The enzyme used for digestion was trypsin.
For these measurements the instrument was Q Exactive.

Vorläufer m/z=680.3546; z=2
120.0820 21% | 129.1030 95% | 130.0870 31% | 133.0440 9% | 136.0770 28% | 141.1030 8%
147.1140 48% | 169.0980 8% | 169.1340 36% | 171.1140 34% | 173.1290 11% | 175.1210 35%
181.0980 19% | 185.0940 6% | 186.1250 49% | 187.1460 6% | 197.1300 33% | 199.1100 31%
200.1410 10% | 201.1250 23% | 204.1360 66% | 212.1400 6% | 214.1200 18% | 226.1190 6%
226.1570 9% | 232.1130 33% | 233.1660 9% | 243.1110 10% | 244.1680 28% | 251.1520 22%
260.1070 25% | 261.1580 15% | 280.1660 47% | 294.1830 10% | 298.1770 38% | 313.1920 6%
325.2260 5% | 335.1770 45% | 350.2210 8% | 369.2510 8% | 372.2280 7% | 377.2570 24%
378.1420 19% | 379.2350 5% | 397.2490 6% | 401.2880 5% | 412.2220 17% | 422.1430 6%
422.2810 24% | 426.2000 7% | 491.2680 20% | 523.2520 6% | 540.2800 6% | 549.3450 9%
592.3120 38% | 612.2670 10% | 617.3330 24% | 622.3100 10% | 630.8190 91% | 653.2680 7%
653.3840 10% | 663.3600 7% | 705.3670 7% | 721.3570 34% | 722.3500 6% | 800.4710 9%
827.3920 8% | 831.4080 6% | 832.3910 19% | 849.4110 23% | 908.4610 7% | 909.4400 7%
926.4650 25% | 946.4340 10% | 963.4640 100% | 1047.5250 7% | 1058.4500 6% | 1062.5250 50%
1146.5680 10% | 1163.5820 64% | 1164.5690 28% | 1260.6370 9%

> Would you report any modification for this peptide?
No, none.

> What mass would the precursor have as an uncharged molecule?
By the relation M = (m/z − 1.00728) × 2, M is 1358.695 Da.

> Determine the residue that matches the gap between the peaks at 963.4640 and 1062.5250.
The residue matching the gap of 99.0610 is valine (V), residue mass 99.0684.

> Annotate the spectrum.
147.1140  y1 +K
204.1360  y2 +G
335.1770  y3 +M
491.2680  y5 +GV
592.3120  y6 +T
721.3570  y7 +E
849.4110  y8 +Q
963.4640  y9 +N
1062.5250  y10 +V
1163.5820  y11 +T
1260.6370  y12 +P
630.8190  y12²⁺
197.1300  b2 +VP
298.1770  b3 +T
397.2490  b4 +V
926.4650  b9
129.1030  y1-H2O
130.0870  y1-NH3
186.1250  y2-H2O
831.4080  y8-H2O
832.3910  y8-NH3
946.4340  y9-NH3
523.2520  y10-NH3²⁺
622.3100  y12-NH3²⁺
280.1660  b3-H2O
379.2350  b4-H2O
908.4610  b9-H2O
909.4400  b9-NH3
169.1340  a2
369.2510  a4
171.1140  internal PT-CO
173.1290  internal TV-CO
181.0980  internal PT-H2O
199.1100  internal PT
201.1250  internal TV
214.1200  internal VN
243.1110  internal NQ
412.2220  internal PTVN
540.2800  internal PTVNQ

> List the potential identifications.
VPTVNQETGVMGK
Confidence in the match: very high, 99%
Alternative assignments: none in contention